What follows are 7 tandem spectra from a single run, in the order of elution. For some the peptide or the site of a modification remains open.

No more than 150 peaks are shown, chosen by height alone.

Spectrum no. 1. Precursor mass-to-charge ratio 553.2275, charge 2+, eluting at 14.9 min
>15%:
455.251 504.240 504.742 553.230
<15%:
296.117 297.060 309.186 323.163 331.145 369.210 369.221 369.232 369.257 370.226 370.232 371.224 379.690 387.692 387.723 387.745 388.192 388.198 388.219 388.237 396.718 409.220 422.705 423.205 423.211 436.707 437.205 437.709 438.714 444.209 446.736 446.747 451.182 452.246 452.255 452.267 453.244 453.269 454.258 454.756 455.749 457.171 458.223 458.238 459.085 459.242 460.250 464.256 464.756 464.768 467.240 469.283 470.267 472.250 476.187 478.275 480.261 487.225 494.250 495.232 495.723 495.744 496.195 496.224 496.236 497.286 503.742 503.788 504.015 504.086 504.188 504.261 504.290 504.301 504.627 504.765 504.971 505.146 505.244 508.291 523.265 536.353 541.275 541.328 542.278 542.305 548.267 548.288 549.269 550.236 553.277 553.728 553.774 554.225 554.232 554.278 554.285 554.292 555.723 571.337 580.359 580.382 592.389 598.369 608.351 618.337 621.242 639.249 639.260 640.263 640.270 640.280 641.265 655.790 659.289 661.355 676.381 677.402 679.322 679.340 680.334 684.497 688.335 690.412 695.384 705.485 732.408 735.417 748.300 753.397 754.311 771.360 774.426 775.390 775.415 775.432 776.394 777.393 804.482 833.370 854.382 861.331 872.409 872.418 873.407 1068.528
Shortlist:
- YS[Phospho]PKT[Phospho]PPR, very likely, 95%
Mods: phosphorylation on S2 and phosphorylation on T5
Molecular formula: C43H70N12O18P2
Observed mass: 1104.440 Da
Peaks accounted for:
* 369.221 = y3
* 370.226 = y3 13C
* 379.690 = y6-NH3++
* 388.198 = y6++
* 422.705 = y7-H3PO4++
* 423.205 = y7-H3PO4++ 13C
* 423.211 = y7-H3PO4++ 13C
* 452.267 = y4-H3PO4
* 453.269 = y4-H3PO4 13C
* 457.171 = b7-H2O++
* 458.238 = b4-H3PO4
* 459.242 = b4-H3PO4 13C
* 504.240 = precursor-H3PO4++
* 550.236 = y4
* 553.230 = precursor++
* 553.728 = precursor++ 13C
* 554.225 = precursor++ 13C2
* 554.232 = precursor++ 13C2
* 580.359 = y5-H3PO4
* 639.249 = b5-H3PO4
* 677.402 = y6-H3PO4
* 775.390 = y6
* 776.394 = y6 13C
* 833.370 = b7-H3PO4

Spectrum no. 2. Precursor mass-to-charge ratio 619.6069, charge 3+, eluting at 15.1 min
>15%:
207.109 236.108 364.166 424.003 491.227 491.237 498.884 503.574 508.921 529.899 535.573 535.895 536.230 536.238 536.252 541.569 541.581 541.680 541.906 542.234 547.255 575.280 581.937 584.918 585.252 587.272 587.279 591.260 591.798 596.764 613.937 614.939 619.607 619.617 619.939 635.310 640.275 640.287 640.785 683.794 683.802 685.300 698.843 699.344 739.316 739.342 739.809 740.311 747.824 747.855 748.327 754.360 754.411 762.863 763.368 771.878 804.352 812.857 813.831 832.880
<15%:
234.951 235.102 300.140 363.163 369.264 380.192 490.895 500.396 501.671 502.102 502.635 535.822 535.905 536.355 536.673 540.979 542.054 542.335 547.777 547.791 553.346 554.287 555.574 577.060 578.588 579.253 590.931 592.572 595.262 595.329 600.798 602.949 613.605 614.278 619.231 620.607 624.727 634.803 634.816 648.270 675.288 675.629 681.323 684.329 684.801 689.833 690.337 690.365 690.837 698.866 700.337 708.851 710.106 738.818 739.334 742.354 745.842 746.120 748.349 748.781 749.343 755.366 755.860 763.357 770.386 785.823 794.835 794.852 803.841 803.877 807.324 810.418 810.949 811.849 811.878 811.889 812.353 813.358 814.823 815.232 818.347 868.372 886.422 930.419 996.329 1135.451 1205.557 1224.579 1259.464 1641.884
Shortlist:
- SFQQSSLSRDS[Phospho]QGHGR, likely, 65%
- SFQQSSLS[Phospho]RDSQGHGR, long shot, 25%
Positional isomers that this scan does not fully resolve.
Observed mass: 1855.799 Da
Peaks accounted for for the first candidate:
* 207.109 = a2
* 363.163 = b3
* 491.227 = b4
* 491.237 = y9-H3PO4++
* 498.884 = y13+++
* 541.569 = y14+++
* 547.777 = y10-H3PO4++
* 554.287 = y5
* 596.764 = y10++
* 613.605 = precursor-H2O+++
* 613.937 = precursor-NH3+++
* 619.607 = precursor+++
* 619.939 = precursor+++ 13C
* 634.803 = y12-H3PO4++
* 640.275 = y11++
* 648.270 = b6-NH3
* 675.288 = y12-NH3++
* 683.794 = y12++
* 698.843 = y13-H3PO4++
* 699.344 = y13-H3PO4++ 13C
* 738.818 = y13-H2O++
* 739.316 = y13-NH3++
* 747.824 = y13++
* 748.327 = y13++ 13C
* 762.863 = y14-H3PO4++
* 763.368 = y14-H3PO4++ 13C
* 811.849 = y14++
* 812.353 = y14++ 13C
* 1205.557 = b11-H3PO4

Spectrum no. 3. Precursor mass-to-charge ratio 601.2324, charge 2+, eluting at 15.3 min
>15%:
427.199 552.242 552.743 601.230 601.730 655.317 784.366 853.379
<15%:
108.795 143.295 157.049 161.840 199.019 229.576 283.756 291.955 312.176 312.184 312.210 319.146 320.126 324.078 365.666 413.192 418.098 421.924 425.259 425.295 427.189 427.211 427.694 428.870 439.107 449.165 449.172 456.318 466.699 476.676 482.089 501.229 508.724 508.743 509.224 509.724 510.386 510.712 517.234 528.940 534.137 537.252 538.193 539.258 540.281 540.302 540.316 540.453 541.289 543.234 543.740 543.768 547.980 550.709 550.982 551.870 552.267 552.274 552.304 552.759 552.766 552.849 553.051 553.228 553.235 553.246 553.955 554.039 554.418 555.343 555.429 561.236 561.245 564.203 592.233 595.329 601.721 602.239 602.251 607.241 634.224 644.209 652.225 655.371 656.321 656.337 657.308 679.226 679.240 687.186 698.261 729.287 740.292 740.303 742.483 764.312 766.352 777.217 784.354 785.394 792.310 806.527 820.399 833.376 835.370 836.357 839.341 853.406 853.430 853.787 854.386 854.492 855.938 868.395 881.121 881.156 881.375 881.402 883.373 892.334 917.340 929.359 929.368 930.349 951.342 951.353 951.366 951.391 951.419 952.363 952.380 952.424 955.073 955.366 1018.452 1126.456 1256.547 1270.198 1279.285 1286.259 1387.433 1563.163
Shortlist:
- SYS[Phospho]EDDIHR, near certain, 99%
Mods: phosphorylation on S3
Molecular formula: C46H69N14O22P
Observed mass: 1200.450 Da
Peaks accounted for:
* 312.176 = y2
* 320.126 = b3-H3PO4
* 418.098 = b3
* 425.259 = y3
* 427.189 = y7-H3PO4++
* 427.694 = y7-H3PO4++ 13C
* 449.165 = b4-H3PO4
* 508.724 = y8-H3PO4++
* 509.224 = y8-H3PO4++ 13C
* 509.724 = y8-H3PO4++ 13C2
* 540.281 = y4
* 552.242 = precursor-H3PO4++
* 601.230 = precursor++
* 601.730 = precursor++ 13C
* 655.317 = y5
* 656.321 = y5 13C
* 679.226 = b6-H3PO4
* 766.352 = y6-H2O
* 784.354 = y6
* 792.310 = b7-H3PO4
* 853.379 = y7-H3PO4
* 929.368 = b8-H3PO4
* 951.353 = y7

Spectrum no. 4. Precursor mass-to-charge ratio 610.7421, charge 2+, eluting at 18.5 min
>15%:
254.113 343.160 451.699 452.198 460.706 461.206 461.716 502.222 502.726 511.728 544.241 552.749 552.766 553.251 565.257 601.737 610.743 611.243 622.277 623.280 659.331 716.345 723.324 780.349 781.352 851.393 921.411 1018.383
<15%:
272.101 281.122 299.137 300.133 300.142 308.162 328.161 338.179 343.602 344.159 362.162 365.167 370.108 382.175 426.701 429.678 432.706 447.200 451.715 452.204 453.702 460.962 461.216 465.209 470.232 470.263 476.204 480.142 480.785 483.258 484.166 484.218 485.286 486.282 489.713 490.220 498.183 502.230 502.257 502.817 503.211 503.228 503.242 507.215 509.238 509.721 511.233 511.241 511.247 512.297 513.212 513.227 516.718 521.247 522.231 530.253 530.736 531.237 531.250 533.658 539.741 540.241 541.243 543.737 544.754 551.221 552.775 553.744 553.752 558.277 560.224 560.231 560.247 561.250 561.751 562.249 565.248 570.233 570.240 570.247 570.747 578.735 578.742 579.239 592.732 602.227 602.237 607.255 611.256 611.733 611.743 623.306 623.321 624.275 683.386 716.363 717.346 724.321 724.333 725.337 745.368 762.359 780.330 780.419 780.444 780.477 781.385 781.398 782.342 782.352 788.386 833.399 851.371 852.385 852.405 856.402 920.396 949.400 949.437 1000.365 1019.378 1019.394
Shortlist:
- TTS[Phospho]AGTGGM[Oxidation]WR, near certain, 98%
Mods: phosphorylation on S3 and oxidation on M9
Molecular formula: C46H74N15O20PS
Observed mass: 1219.470 Da
Peaks accounted for:
* 343.160 = b4-H3PO4
* 362.162 = y6++
* 370.108 = b3
* 460.706 = y9-H3PO4++
* 461.206 = y9-H3PO4++ 13C
* 480.142 = b5-H2O
* 511.233 = y10-H3PO4++
* 551.221 = y10-H2O++
* 558.277 = y5-CH4SO
* 560.224 = y10++
* 561.751 = precursor-H3PO4++
* 562.249 = precursor-H3PO4++ 13C
* 565.257 = y4
* 578.742 = precursor-CH4SO++
* 579.239 = precursor-CH4SO++ 13C
* 601.737 = precursor-H2O++
* 602.227 = precursor-NH3++
* 602.237 = precursor-H2O++ 13C
* 610.743 = precursor++
* 611.243 = precursor++ 13C
* 611.743 = precursor++ 13C2
* 622.277 = y5
* 623.280 = y5 13C
* 659.331 = y6-CH4SO
* 716.345 = y7-CH4SO
* 717.346 = y7-CH4SO 13C
* 723.324 = y6
* 724.321 = y6 13C
* 724.333 = y6 13C
* 780.349 = y7
* 851.393 = y8
* 920.396 = y9-H3PO4
* 1000.365 = y9-H2O
* 1018.383 = y9
* 1019.378 = y9 13C
* 1019.394 = y9 13C

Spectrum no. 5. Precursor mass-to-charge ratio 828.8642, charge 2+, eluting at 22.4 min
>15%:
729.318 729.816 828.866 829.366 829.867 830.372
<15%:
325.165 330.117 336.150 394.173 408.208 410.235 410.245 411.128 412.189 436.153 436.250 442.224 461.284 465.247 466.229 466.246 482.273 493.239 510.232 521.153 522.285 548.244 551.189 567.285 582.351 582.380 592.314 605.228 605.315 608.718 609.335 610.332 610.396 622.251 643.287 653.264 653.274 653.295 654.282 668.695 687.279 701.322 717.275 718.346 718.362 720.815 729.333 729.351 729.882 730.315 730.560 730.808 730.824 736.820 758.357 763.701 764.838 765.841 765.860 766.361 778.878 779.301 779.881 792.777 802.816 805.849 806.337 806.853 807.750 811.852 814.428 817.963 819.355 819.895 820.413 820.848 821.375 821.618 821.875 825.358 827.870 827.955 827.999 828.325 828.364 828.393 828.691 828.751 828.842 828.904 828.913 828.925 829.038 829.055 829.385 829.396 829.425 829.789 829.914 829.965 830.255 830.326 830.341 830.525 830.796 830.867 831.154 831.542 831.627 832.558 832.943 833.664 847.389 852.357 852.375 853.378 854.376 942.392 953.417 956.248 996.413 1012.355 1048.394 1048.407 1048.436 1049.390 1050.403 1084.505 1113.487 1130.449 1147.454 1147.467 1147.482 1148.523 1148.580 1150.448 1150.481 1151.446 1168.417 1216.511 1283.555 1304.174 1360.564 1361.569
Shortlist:
- GAAPNVVY[Phospho]TY[Phospho]TGKR, very likely, 90%
- GAAPNVVY[Phospho]TYT[Phospho]GKR, long shot, 5%
Positional isomers that this scan does not fully resolve.
Mods: phosphorylation on Y8 and phosphorylation on Y10
Molecular formula: C67H107N19O26P2
Observed mass: 1655.714 Da
Peaks accounted for for the first candidate:
* 394.173 = b5-NH3
* 461.284 = y4
* 493.239 = b6-NH3
* 592.314 = b7-NH3
* 609.335 = b7
* 653.274 = internal PNVVY[Phospho]
* 654.282 = internal PNVVY[Phospho] 13C
* 687.279 = y5-NH3
* 720.815 = y11-NH3++
* 729.318 = y11++
* 729.816 = y11++ 13C
* 730.315 = y11++ 13C2
* 764.838 = y12++
* 828.866 = precursor++
* 852.357 = b8
* 953.417 = b9
* 1048.394 = y7
* 1049.390 = y7 13C
* 1130.449 = y8-NH3
* 1147.454 = y8
* 1360.564 = y10
* 1361.569 = y10 13C

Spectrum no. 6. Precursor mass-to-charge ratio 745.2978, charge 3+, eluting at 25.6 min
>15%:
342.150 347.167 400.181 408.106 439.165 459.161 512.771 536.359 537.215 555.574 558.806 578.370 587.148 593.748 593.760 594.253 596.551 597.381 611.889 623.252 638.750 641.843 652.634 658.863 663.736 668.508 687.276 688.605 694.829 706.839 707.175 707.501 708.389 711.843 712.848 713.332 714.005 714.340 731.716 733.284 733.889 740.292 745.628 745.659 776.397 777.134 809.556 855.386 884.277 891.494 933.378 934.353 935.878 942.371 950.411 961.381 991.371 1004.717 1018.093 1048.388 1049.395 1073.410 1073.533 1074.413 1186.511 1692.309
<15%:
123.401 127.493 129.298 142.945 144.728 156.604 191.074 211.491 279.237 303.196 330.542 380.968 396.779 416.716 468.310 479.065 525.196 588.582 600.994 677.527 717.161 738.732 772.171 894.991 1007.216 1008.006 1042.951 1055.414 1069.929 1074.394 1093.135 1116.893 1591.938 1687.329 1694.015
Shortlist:
- HSMGPGGYGDNLGGGQM[Oxidation]Y[Phospho]SPR, very likely, 85%
Mods: oxidation on M17 and phosphorylation on Y18
Molecular formula: C89H133N28O34PS2
Observed mass: 2232.872 Da
Peaks accounted for:
* 439.165 = y6++
* 459.161 = y7-NH3++
* 537.215 = b11++
* 593.748 = b12++
* 594.253 = b12++ 13C
* 687.276 = y12-NH3++
* 934.353 = y7
* 991.371 = y8
* 1048.388 = y9
* 1049.395 = y9 13C
* 1055.414 = b11-H2O
* 1073.410 = b11
* 1186.511 = b12

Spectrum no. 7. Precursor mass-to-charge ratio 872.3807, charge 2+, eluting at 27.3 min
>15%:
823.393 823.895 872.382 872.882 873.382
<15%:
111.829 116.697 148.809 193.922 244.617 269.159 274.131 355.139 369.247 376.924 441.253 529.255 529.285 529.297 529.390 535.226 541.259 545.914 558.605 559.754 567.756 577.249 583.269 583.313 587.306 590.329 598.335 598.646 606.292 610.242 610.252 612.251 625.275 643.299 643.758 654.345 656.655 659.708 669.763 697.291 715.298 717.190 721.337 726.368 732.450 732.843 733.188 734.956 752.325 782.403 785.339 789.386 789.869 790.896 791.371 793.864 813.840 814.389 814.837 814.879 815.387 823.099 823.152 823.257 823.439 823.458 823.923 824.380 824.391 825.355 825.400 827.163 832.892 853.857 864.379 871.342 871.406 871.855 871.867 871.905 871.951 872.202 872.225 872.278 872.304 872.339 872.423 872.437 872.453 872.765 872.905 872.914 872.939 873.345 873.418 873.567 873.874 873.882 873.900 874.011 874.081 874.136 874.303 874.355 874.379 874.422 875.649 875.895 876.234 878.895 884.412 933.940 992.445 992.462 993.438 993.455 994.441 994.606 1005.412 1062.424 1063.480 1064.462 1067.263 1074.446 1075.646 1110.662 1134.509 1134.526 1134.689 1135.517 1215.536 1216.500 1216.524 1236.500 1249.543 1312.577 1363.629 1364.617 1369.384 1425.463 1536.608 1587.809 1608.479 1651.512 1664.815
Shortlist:
- S[Phospho]LTLDAAPDHNPPC[Carbamidomethyl]R, very likely, 90%
- SLT[Phospho]LDAAPDHNPPC[Carbamidomethyl]R, long shot, 10%
Positional isomers that this scan does not fully resolve.
Mods: phosphorylation on S1 and carbamidomethylation on C14
Molecular formula: C69H111N22O27PS
Observed mass: 1742.747 Da
Peaks accounted for for the first candidate:
* 529.255 = y4
* 567.756 = y10++
* 583.313 = b6-H3PO4
* 610.252 = b5
* 625.275 = y11++
* 643.299 = y5
* 654.345 = b7-H3PO4
* 752.325 = b7
* 785.339 = b14++
* 823.393 = precursor-H3PO4++
* 823.895 = precursor-H3PO4++ 13C
* 824.391 = precursor-H3PO4++ 13C2
* 872.382 = precursor++
* 992.445 = y8
* 993.455 = y8 13C
* 1063.480 = y9
* 1134.509 = y10
* 1135.517 = y10 13C
* 1249.543 = y11
* 1312.577 = b12

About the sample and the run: Organism(s): Homo sapiens. Sample conditions: strain: HEK293T; material: cell lysate; extract: TiO2 phosphopeptide enrichment. The digesting enzyme was trypsin.